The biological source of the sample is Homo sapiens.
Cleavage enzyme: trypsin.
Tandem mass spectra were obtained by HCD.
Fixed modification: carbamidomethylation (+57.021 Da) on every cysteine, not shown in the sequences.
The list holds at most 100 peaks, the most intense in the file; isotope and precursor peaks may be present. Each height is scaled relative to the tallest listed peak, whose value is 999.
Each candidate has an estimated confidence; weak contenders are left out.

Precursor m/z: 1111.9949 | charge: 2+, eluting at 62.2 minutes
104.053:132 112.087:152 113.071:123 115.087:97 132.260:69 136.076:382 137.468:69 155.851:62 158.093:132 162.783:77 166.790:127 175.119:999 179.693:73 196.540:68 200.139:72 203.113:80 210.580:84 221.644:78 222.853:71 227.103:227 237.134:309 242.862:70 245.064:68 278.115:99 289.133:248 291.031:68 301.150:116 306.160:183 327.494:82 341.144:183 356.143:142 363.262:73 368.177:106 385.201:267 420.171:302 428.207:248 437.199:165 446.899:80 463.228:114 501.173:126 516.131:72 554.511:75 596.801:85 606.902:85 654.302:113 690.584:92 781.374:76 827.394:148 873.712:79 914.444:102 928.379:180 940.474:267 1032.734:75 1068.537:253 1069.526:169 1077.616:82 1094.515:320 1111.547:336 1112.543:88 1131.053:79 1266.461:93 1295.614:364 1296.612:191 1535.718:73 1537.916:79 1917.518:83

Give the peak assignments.
ion	m/z
y1	175.119
imm Y	136.076
y10	1295.614
y3-NH3	420.171
y7	940.474
b3	428.207
y2-NH3	289.133
int. PE	227.103
y10 isotope	1296.612
int. PEN	341.144
y2	306.160
b7	928.379
y8	1069.526
y3	437.199
imm R-NH3	112.087
y6	827.394
int. PEE	356.143
y1-NH3	158.093
imm M	104.053
int. PENC	501.173
b5	654.302
int. YN	278.115

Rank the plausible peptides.
[+43.0058]-MPRPENCPEELYNIMMR
Estimated confidence: 99%

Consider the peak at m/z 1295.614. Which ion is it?
The ion at m/z 1295.614 is y10, corresponding to the last 10 residues (PEELYNIMMR), charge 1+.